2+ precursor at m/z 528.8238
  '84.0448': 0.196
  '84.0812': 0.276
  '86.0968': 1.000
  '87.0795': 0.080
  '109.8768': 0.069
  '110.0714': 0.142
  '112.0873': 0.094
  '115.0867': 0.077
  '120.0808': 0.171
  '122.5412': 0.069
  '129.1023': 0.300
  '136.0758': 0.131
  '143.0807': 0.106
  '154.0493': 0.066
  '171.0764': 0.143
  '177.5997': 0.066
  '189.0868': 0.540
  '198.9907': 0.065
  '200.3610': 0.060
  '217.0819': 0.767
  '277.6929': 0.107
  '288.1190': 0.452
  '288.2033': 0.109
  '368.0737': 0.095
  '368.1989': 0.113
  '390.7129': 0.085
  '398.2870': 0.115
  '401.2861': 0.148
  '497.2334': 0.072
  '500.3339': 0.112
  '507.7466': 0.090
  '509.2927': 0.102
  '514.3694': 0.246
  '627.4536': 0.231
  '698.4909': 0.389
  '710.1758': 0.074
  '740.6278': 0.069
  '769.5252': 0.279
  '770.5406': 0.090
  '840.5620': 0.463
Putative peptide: SEAAALLIRL (prob. 99%)
Modified residues: none
Monoisotopic mass: 1055.6339 Da
Error: -0.8 ppm
From protein: Trafficking protein particle complex subunit 8 (TRAPPC8, Q9Y2L5)
Protein positions: 520-529
Taxon: Homo sapiens
Observed mass: 1055.633 Da
Order not shown by the fragments: S1-E2, R9-L10
Peak identities:
  '84.0448': 0.196 "E-H2O immonium"
  '84.0812': 0.276 "n/a"
  '86.0968': 1.000 "L/I immonium"
  '87.0795': 0.080 "n/a"
  '109.8768': 0.069 "n/a"
  '110.0714': 0.142 "n/a"
  '112.0873': 0.094 "R-NH3 immonium"
  '115.0867': 0.077 "int AA-CO"
  '120.0808': 0.171 "n/a"
  '122.5412': 0.069 "n/a"
  '129.1023': 0.300 "n/a"
  '136.0758': 0.131 "n/a"
  '143.0807': 0.106 "int AA"
  '154.0493': 0.066 "n/a"
  '171.0764': 0.143 "n/a"
  '177.5997': 0.066 "n/a"
  '189.0868': 0.540 "a2"
  '198.9907': 0.065 "n/a"
  '200.3610': 0.060 "n/a"
  '217.0819': 0.767 "b2"
  '277.6929': 0.107 "n/a"
  '288.1190': 0.452 "b3"
  '288.2033': 0.109 "y2"
  '368.0737': 0.095 "n/a"
  '368.1989': 0.113 "n/a"
  '390.7129': 0.085 "n/a"
  '398.2870': 0.115 "n/a"
  '401.2861': 0.148 "y3"
  '497.2334': 0.072 "n/a"
  '500.3339': 0.112 "n/a"
  '507.7466': 0.090 "n/a"
  '509.2927': 0.102 "n/a"
  '514.3694': 0.246 "y4"
  '627.4536': 0.231 "y5"
  '698.4909': 0.389 "y6"
  '710.1758': 0.074 "n/a"
  '740.6278': 0.069 "n/a"
  '769.5252': 0.279 "y7"
  '770.5406': 0.090 "n/a"
  '840.5620': 0.463 "y8"

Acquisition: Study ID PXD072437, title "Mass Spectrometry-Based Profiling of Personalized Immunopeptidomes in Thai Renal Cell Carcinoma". The sample analysed here came from Homo sapiens. Sample conditions: material: kidney tumour tissue; clinical group: renal cell carcinoma; extract: HLA class I immunopeptides (W6/32 immunoprecipitation); fraction: 8. The spectra come from peptides that were not subjected to protease digestion. The data come from Q Exactive HF.